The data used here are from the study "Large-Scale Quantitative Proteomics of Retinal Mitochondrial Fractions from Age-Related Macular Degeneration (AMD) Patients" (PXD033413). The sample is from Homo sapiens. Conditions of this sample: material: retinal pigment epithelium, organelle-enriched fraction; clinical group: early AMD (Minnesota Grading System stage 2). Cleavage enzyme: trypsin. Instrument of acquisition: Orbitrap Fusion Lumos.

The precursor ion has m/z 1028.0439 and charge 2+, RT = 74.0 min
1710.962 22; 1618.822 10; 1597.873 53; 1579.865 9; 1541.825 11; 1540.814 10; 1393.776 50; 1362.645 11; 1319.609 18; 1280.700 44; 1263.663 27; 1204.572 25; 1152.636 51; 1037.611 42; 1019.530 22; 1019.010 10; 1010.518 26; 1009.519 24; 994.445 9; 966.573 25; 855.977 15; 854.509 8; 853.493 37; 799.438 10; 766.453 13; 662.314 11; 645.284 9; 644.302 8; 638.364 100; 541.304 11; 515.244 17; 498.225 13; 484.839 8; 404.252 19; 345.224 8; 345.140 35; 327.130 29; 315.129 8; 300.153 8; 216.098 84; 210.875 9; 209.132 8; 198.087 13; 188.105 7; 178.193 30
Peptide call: NTEIGFLQDALSKPHGTVK
Probability correct: 99%
Mods: none; Formula: C91H147N25O29; Error: -3.1 ppm; Bond coverage: 14 of 18; Protein match: Aspartate--tRNA ligase, mitochondrial (DARS2, Q6PI48); Position in protein: 350-368
Annotated peaks:
1710.962 22 y16; 1618.822 10 none; 1597.873 53 y15; 1579.865 9 y15-18; 1541.825 11 none; 1540.814 10 none; 1393.776 50 y13; 1362.645 11 none; 1319.609 18 none; 1280.700 44 y12; 1263.663 27 y12-17; 1204.572 25 none; 1152.636 51 y11; 1037.611 42 y10; 1019.530 22 precursor-17^2+; 1019.010 10 none; 1010.518 26 none; 1009.519 24 none; 994.445 9 none; 966.573 25 y9; 855.977 15 y16^2+; 854.509 8 none; 853.493 37 y8; 799.438 10 y15^2+; 766.453 13 y7; 662.314 11 b6; 645.284 9 b6-17; 644.302 8 b6-18; 638.364 100 y6; 541.304 11 y5; 515.244 17 b5; 498.225 13 b5-17; 484.839 8 none; 404.252 19 y4; 345.224 8 none; 345.140 35 b3; 327.130 29 b3-18; 315.129 8 int. QDA; 300.153 8 int. EIG; 216.098 84 b2; 210.875 9 none; 209.132 8 none; 198.087 13 b2-18; 188.105 7 a2; 178.193 30 none